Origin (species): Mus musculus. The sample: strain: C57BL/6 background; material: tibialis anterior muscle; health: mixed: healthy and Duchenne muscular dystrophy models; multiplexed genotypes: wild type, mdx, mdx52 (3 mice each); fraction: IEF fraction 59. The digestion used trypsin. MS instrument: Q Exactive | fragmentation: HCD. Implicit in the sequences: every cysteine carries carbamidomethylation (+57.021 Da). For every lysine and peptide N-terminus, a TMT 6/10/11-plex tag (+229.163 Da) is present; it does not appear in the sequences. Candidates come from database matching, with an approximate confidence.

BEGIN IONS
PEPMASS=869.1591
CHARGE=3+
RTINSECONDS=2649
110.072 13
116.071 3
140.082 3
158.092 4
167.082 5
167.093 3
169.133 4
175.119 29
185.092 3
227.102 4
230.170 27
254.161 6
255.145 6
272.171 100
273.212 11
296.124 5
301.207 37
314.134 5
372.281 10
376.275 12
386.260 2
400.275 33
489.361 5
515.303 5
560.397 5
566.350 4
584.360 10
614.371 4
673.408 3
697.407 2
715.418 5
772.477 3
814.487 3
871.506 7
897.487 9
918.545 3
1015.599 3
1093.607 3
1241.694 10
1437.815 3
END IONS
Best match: AVPSPSEPVPESGVVSIKDPR [probable]
Calculated mass: 2604.4529 Da; Precursor error: +1.0 ppm; Intensity explained: 76%; Backbone bonds with an ion: 7 of 20; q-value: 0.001; Protein's organism: Mus musculus; Observed mass: 2604.455 Da; Order not fixed by the main ion series: P3-S4, P5-E7, P8-V9, P10-D19
Peaks accounted for:
158.092: y1-NH3
167.082: internal PS-H2O
175.119: y1
185.092: internal PS
227.102: internal EP
230.170: whole tag
254.161: y2-H2O
255.145: y2-NH3
272.171: y2
273.212: a1
296.124: internal PSE-H2O
301.207: b1
314.134: internal PSE
372.281: a2
400.275: b2
566.350: b4-H2O
584.360: b4
673.408: internal SIKD
897.487: b7
1093.607: b9